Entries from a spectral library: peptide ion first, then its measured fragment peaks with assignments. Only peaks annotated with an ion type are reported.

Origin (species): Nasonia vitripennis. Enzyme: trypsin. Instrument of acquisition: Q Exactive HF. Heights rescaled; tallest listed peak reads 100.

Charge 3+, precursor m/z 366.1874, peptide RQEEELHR
84.045, int 16 imm E-H2O
86.097, int 57 imm L/I
101.071, int 4 imm Q
102.055, int 43 imm E
110.072, int 100 imm H
112.087, int 11 imm R-NH3
156.593, int 11 y2^2+
157.096, int 4 y2^2+ isotope
157.109, int 8 y1-H2O
158.092, int 4 y1-NH3
175.119, int 43 y1
213.135, int 4 y3^2+
285.166, int 11 b2
312.177, int 31 y2
360.184, int 4 parent-H2O^3+
414.209, int 22 b3
425.266, int 23 y3
543.254, int 20 b4
554.306, int 13 y4
644.296, int 3 a5
672.294, int 20 b5
Confidence: confident, 99%

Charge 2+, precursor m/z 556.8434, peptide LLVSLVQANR
84.045, int 5 imm Q-NH3
86.097, int 100 imm L/I
87.055, int 4 imm N
101.071, int 4 imm Q
159.112, int 3 internal VS-CO
173.128, int 4 internal SL-CO
175.119, int 20 y1
185.164, int 9 internal LV-CO
187.107, int 8 internal VS
199.180, int 79 a2
201.122, int 9 internal SL
213.160, int 5 internal LV
227.175, int 81 b2
282.179, int 7 internal LVS-H2O
300.190, int 5 internal LVS
326.244, int 7 b3
360.197, int 10 y3
395.264, int 7 b4-H2O
413.274, int 5 b4
471.229, int 4 y4-NH3
488.255, int 24 y4
587.324, int 37 y5
700.409, int 20 y6
787.440, int 74 y7
886.508, int 58 y8
Confidence: confident, 99%

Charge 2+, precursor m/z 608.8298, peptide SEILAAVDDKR
84.045, int 6 imm E-H2O
84.081, int 21 imm K-NH3
86.097, int 80 imm L/I
88.040, int 7 imm D
102.055, int 9 imm E
158.091, int 7 y1-NH3
175.118, int 33 y1
189.087, int 21 a2
199.180, int 14 internal IL-CO
215.138, int 8 internal EI-CO
217.081, int 100 b2
227.174, int 11 internal IL
243.131, int 6 internal EI
302.170, int 7 a3
303.213, int 54 y2
330.165, int 67 b3
387.708, int 9 y7^2+
418.240, int 10 y3
443.249, int 13 b4
444.250, int 20 y8^2+
500.792, int 14 y9^2+
514.284, int 7 b5
533.266, int 14 y4
632.335, int 24 y5
703.371, int 61 y6
774.408, int 94 y7
887.492, int 56 y8
1000.575, int 13 y9
Confidence: confident, 99%